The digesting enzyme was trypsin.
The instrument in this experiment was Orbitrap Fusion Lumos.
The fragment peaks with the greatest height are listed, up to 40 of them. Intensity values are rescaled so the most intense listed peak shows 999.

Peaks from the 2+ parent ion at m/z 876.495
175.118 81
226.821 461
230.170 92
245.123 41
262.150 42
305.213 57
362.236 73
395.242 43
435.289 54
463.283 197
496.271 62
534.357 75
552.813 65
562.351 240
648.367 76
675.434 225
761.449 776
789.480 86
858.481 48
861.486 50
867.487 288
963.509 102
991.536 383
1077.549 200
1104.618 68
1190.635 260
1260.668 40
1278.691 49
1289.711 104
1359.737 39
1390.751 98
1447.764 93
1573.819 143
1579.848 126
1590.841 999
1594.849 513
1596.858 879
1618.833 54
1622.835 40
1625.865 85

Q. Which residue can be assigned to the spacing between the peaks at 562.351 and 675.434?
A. Delta = 113.083; match: leucine or isoleucine (L/I) (residue mass 113.084).

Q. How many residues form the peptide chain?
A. Number of residues: 14.

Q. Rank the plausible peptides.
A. [TMTpro]-GTVLNSDISSVISR
Estimated probability: 0.99

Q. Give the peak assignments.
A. 175.118: y1; 245.123: y2-NH3; 262.150: y2; 305.213: tag ion; 362.236: b1; 435.289: a2; 463.283: b2; 534.357: a3; 562.351: b3; 648.367: y6; 675.434: b4; 761.449: y7; 789.480: b5; 867.487: p-H2O(2+); 963.509: y9; 991.536: b7; 1077.549: y10; 1104.618: b8; 1190.635: y11; 1260.668: b10-H2O; 1278.691: b10; 1289.711: y12; 1359.737: b11-H2O; 1390.751: y13

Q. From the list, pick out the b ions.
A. b1, b2, b3, b4, b5, b7, b8 and b10.

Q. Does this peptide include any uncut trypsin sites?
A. No site was missed.

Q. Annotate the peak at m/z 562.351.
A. m/z 562.351 = b3; the first 3 residues (GTV), charge 1+.

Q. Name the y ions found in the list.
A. y1, y2, y6, y7, y9, y10, y11, y12 and y13.